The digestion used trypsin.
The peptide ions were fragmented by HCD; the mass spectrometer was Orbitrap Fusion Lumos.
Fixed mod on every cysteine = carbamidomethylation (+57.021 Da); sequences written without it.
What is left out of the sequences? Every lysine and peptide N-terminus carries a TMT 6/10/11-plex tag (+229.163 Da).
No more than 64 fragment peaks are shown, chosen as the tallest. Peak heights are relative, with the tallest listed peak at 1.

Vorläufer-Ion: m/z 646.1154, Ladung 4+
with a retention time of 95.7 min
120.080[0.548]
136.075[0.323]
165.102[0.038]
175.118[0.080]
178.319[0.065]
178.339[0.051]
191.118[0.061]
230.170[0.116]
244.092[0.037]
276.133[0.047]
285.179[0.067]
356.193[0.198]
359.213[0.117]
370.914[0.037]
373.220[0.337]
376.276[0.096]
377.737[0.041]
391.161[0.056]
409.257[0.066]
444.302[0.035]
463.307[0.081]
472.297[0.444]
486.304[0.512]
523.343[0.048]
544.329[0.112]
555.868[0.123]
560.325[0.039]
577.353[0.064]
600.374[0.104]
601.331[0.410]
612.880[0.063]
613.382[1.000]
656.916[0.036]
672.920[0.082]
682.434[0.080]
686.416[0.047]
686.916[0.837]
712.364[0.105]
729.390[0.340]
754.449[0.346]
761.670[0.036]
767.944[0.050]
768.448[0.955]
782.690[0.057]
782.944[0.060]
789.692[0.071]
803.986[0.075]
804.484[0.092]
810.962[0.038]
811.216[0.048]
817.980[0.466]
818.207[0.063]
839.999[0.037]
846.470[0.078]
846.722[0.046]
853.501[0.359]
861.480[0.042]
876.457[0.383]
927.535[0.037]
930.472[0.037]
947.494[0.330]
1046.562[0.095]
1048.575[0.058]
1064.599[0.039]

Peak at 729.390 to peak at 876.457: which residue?
The step is 147.067; phenylalanine (F) has residue mass 147.068 and matches it.

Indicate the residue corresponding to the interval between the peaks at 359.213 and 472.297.
The match is leucine or isoleucine (L/I): gap 113.084, residue mass 113.084.

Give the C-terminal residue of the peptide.
Residue: arginine (R).

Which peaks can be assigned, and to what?
mz,ion
175.118,y1
373.220,y3
486.304,y4
601.331,y5
729.390,y6
876.457,y7
947.494,y8
1046.562,y9
359.213,b1
472.297,b2
682.434,b4
555.868,b6++
613.382,b7++
686.916,b8++
768.448,b9++
817.980,b10++
853.501,b11++
1048.575,b14++
356.193,y3-NH3
712.364,y6-NH3
930.472,y8-NH3
444.302,a2
244.092,internal QD
276.133,internal FQ
391.161,internal FQD
544.329,internal AKD
120.080,imm. F
136.075,imm. Y
230.170,cleaved tag

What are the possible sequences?
EIPLAKDFYVAFQDLPTR
P(correct): 99%
Close rivals: none in contention

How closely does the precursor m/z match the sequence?
The expected m/z is 646.1162, making the error -1.3 ppm.

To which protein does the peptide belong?
DNA replication licensing factor MCM6 (MCM6, Q14566), residues 103 to 120.

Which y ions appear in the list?
y1, y3, y4, y5, y6, y7, y8 and y9.